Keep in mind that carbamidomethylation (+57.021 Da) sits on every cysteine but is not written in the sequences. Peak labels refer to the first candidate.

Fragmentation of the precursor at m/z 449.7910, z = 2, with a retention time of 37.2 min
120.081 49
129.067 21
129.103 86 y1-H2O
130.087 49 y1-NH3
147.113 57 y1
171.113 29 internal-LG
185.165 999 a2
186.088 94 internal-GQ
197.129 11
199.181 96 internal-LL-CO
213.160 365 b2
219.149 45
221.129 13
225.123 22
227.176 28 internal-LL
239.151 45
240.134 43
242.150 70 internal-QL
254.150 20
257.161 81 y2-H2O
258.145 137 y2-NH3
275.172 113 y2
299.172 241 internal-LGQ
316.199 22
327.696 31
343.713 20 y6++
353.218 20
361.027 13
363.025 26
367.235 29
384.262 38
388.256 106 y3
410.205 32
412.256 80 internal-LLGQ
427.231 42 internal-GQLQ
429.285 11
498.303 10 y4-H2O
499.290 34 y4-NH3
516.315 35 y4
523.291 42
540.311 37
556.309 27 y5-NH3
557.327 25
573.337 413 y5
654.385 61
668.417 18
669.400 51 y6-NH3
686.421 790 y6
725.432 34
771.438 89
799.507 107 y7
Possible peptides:
1. VLLGQLQK	very high, 99%
Theoretical neutral mass: 897.5648 Da
Share of listed intensity explained: 84%
Cleavages seen: 7 of 7
Species: Homo sapiens
Neutral mass: 897.567 Da

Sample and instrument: organism=Homo sapiens. Enzyme used for proteolysis: trypsin. Method used for fragmentation: HCD.